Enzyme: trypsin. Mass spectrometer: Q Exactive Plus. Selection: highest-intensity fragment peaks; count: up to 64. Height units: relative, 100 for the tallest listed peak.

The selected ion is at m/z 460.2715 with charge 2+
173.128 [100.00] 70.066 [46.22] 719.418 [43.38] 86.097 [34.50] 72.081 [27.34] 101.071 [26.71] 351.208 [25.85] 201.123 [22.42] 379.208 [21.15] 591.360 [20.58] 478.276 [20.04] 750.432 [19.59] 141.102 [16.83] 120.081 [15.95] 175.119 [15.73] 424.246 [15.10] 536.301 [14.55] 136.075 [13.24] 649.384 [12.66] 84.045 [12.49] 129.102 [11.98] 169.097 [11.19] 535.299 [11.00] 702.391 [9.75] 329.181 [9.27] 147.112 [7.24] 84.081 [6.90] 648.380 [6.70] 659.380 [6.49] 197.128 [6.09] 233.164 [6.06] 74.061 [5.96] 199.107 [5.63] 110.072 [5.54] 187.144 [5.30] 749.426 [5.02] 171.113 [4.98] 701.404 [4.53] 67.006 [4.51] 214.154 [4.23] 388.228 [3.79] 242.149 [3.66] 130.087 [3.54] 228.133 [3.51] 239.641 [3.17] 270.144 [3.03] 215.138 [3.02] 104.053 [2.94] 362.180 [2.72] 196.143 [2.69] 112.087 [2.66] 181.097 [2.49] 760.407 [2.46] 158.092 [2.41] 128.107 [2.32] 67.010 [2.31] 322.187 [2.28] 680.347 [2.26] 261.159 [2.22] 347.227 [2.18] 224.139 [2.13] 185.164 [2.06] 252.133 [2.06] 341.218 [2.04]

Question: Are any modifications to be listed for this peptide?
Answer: No modifications to list.

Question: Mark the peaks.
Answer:
* 175.119 = y1 +R
* 322.187 = y2 +F
* 379.208 = y3 +G
* 478.276 = y4 +V
* 239.641 = y4 2+
* 591.360 = y5 +L
* 719.418 = y6 +Q
* 201.123 = b2 +TV
* 329.181 = b3 +Q
* 158.092 = y1-NH3
* 362.180 = y3-NH3
* 702.391 = y6-NH3
* 74.061 = a1
* 173.128 = a2
* 214.154 = int(QL-CO)
* 228.133 = int(VQ)
* 242.149 = int(QL)
* 341.218 = int(VQL)
* 72.081 = imm V
* 84.045 = imm Q-NH3
* 86.097 = imm L/I
* 101.071 = imm Q
* 112.087 = imm R-NH3
* 120.081 = imm F

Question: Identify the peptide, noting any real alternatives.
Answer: TVQLVGFR
Probability correct: 99%

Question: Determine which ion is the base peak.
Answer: What appears at m/z 173.128 is a2, namely the first 2 residues (TV), charge 1+, minus CO.

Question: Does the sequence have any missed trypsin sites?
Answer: Count: 0.

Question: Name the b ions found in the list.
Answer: b2 and b3.